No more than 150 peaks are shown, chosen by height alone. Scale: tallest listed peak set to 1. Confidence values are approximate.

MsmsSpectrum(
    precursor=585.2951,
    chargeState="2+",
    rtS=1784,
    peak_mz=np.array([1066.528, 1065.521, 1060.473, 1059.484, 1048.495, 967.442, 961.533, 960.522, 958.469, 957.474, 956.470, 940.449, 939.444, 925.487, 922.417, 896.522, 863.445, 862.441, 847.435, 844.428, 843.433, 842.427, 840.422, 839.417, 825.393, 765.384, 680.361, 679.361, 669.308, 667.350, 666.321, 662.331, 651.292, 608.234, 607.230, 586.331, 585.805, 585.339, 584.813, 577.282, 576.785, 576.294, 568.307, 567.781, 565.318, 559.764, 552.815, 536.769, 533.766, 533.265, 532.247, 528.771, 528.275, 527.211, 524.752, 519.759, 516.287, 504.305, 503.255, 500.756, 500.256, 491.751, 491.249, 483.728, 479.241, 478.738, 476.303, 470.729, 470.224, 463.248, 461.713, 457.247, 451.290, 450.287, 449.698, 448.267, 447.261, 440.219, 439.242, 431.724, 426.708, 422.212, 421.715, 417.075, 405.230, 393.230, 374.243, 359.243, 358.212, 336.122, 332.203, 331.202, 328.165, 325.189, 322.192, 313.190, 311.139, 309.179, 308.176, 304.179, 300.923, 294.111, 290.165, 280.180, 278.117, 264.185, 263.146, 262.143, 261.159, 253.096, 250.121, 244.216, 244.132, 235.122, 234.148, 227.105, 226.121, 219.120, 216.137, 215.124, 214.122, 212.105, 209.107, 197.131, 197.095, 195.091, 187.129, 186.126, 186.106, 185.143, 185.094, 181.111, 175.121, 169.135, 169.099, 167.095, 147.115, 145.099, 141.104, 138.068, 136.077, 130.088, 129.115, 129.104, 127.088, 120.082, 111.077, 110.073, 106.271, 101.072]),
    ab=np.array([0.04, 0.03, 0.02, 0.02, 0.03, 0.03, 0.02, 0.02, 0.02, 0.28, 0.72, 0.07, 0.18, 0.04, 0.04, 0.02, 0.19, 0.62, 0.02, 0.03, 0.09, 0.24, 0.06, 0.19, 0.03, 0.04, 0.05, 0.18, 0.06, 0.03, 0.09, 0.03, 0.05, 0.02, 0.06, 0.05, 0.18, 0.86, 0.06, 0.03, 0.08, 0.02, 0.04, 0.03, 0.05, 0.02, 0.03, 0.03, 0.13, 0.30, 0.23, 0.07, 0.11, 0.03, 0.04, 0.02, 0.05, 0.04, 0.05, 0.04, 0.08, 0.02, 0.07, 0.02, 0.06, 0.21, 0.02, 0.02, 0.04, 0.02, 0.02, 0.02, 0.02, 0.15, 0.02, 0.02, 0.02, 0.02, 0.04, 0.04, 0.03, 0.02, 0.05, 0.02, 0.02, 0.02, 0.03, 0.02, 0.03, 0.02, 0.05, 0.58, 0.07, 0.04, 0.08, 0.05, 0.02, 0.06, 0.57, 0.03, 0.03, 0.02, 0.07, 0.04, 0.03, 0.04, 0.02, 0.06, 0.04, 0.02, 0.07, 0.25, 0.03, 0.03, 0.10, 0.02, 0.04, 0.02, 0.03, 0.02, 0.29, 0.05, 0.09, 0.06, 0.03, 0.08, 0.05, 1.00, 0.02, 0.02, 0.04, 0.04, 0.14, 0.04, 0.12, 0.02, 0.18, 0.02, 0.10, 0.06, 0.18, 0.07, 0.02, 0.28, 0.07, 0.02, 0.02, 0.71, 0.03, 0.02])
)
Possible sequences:
1. NVNYNDKFR: very high, 99%
Elemental formula: C51H76N16O16
Calculated mass: 1168.5625 Da
Matched intensity: 34%
Measured neutral mass: 1168.576 Da
Residues whose order the peaks leave open: none
Labelled peaks: 120.082 [immonium F]; 129.115 [immonium R]; 136.077 [immonium Y]; 175.121 [y(1)]; 186.126 [a(2)]; 187.129 [a(2) 13C]; 197.095 [b(2)-NH3]; 214.122 [b(2)]; 215.124 [b(2) 13C]; 304.179 [y(2)-H2O]; 311.139 [b(3)-NH3]; 322.192 [y(2)]; 328.165 [b(3)]; 421.715 [y(6)^2]; 422.212 [y(6)^2 13C]; 450.287 [y(3)]; 451.290 [y(3) 13C]; 470.224 [y(7)-NH3^2]; 470.729 [y(7)-NH3^2 13C]; 478.738 [y(7)^2]; 479.241 [y(7)^2 13C]; 519.759 [y(8)-NH3^2]; 528.275 [y(8)^2]; 565.318 [y(4)]; 576.294 [p-H2O^2]; 576.785 [p-NH3^2]; 577.282 [p-NH3^2 13C]; 662.331 [y(5)-NH3]; 679.361 [y(5)]; 680.361 [y(5) 13C]; 825.393 [y(6)-NH3]; 842.427 [y(6)]; 843.433 [y(6) 13C]; 939.444 [y(7)-NH3]; 940.449 [y(7)-NH3 13C]; 956.470 [y(7)]; 957.474 [y(7) 13C]; 958.469 [y(7) 13C2]

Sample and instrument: Recorded for this sample: material: bacterial cells; medium: meat simulation medium; time: exponential growth phase. Proteins were digested with trypsin. Setup: Q Exactive HF-X, HCD.